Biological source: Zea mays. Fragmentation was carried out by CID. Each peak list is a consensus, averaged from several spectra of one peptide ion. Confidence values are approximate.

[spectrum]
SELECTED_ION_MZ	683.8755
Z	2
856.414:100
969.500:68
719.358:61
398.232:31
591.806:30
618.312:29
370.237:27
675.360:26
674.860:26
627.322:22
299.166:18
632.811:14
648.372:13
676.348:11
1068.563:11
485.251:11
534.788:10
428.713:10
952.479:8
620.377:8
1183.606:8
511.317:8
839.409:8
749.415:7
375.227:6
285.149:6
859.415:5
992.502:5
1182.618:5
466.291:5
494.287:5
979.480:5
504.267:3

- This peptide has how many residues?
  12 residues in total.

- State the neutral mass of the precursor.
  The neutral mass is 1365.736 Da, from (m/z − 1.00728) × 2.

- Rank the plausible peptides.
  LANVLHTNELSR [0.99]

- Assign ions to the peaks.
  285.149  int ANV
299.166  b3
370.237  a4
375.227  y3
398.232  b4
428.713  y7++
485.251  y8++
494.287  b5-NH3
504.267  y4
511.317  b5
534.788  y9++
591.806  y10++
618.312  y5
620.377  a6
627.322  y11++
648.372  b6
674.860  precursor-H2O++
675.360  precursor-NH3++
719.358  y6
749.415  b7
856.414  y7
952.479  y8-NH3
969.500  y8
992.502  b9
1068.563  y9
1182.618  y10

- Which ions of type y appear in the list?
  y3, y4, y5, y6, y7, y8, y9, y10 and y11.

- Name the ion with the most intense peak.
  Assignment for m/z 856.414: y7, i.e. the last 7 residues (HTNELSR), charge 1+.